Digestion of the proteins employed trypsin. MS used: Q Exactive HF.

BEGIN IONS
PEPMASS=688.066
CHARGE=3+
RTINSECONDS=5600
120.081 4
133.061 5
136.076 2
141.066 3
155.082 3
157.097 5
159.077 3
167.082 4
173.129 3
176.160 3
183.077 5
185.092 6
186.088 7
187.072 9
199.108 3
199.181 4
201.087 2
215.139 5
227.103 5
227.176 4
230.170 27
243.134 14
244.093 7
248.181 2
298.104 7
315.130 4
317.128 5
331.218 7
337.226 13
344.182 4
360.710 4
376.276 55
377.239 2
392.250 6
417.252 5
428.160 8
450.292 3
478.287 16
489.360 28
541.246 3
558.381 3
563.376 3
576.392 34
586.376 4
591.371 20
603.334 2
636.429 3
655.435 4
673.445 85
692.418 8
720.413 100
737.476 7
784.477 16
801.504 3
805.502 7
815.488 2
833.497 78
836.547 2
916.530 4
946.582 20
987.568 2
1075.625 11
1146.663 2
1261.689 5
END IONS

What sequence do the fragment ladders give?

For precursor m/z 688.066 and charge 3+: neutral mass 2061.176 Da.

y ladder as read from the C-terminus, with water plus a proton (19.018) as the base:
y1 376.276: +357.258 = K(+229.16)
y2 489.360: +113.084 = L/I
y3 576.392: +87.032 = S
y4 673.445: +97.053 = P
y5 801.504: +128.059 = Q
y6 916.530: +115.026 = D
y7 987.568: +71.038 = A
From the last y ion to the intact peptide (MH+): 1074.62 = a stretch of undetermined residues

b ladder from the N-terminus, baseline proton = 1.007:
b1 331.218: +330.211 = T with the terminal +229.16
b2 478.287: +147.069 = F
b3 591.371: +113.084 = L/I
b4 720.413: +129.042 = E
b5 833.497: +113.084 = L/I
b6 946.582: +113.085 = L/I
b7 1075.625: +129.043 = E
b8 1146.663: +71.038 = A
b9 1261.689: +115.026 = D

The matching peptide is [+229.1629]-TFLELLEADQPSLK[+229.1629]; 2061.176 Da is its calculated mass. The steps do not tell L from I, so the letters chosen there are not shown by the ladders.

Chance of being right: 0.99
Peak annotations: 120.08 (imm(F)); 157.10 (int(PS-CO)); 159.08 (int(AD-CO)); 167.08 (int(PS-H2O)); 183.08 (int(EA-H2O)); 185.09 (int(PS)); 187.07 (int(AD)); 199.18 (int(LL-CO)); 201.09 (int(EA)); 215.14 (int(LE-CO)); 227.18 (int(LL)); 230.17 (intact tag); 243.13 (int(LE)); 244.09 (int(DQ)); 315.13 (int(ADQ)); 331.22 (b1); 337.23 (y4++); 376.28 (y1); 392.25 (y5-H2O++); 450.29 (a2); 478.29 (b2); 489.36 (y2); 558.38 (y3-H2O); 563.38 (a3); 576.39 (y3); 591.37 (b3); 655.44 (y4-H2O); 673.45 (y4); 692.42 (a4); 720.41 (b4); 784.48 (y5-NH3); 801.50 (y5); 805.50 (a5); 815.49 (b5-H2O); 833.50 (b5); 916.53 (y6); 946.58 (b6); 987.57 (y7); 1075.63 (b7); 1146.66 (b8); 1261.69 (b9)